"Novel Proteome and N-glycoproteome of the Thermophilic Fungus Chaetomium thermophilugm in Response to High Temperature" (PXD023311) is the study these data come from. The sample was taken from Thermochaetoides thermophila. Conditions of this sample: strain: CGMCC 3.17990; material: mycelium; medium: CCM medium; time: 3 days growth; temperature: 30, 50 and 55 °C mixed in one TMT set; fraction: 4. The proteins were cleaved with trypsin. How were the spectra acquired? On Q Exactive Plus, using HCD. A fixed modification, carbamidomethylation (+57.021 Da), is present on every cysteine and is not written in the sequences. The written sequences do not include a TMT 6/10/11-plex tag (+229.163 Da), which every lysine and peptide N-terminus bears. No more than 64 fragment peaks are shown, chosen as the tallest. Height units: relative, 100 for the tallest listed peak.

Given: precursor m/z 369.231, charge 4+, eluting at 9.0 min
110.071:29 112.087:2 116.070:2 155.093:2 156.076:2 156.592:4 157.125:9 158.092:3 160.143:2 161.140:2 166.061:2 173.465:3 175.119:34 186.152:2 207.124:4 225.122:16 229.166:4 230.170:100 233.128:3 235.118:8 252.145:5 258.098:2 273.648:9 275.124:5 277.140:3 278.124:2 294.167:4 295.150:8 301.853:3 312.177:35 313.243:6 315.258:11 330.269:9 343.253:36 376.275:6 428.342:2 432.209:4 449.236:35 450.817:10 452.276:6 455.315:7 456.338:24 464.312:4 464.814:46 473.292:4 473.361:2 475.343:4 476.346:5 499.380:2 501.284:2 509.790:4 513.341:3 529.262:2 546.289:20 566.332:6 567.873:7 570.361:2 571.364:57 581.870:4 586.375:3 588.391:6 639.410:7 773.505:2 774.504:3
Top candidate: ILDKPHHR (99%)
Mods: only the fixed ones
Explained intensity: 81%
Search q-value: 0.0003
Protein match: glutamine--tRNA ligase (CTHT_0030930, G0S470)
Residues: 280-287
Protein's organism: Chaetomium thermophilum
Neutral mass: 1472.895 Da
Residues the ladder does not order: none
Annotated peaks:
* 110.07 = imm H
* 112.09 = imm R-NH3
* 156.59 = y2 2+
* 158.09 = y1-NH3
* 175.12 = y1
* 207.12 = int(PH-CO)
* 225.12 = y3 2+
* 230.17 = whole tag
* 235.12 = int(PH)
* 273.65 = y4 2+
* 275.12 = int(HH)
* 294.17 = y2-H2O
* 295.15 = y2-NH3
* 301.85 = y5 3+
* 312.18 = y2
* 315.26 = a1
* 343.25 = b1
* 428.34 = a2
* 432.21 = y3-NH3
* 449.24 = y3
* 452.28 = y5 2+
* 455.32 = int(KP)
* 456.34 = b2
* 464.81 = b4 2+
* 473.29 = int(DK)
* 509.79 = y6 2+
* 513.34 = b5 2+
* 529.26 = y4-NH3
* 546.29 = y4
* 566.33 = y7 2+
* 571.36 = b3
* 581.87 = b6 2+
* 586.38 = int(LDK)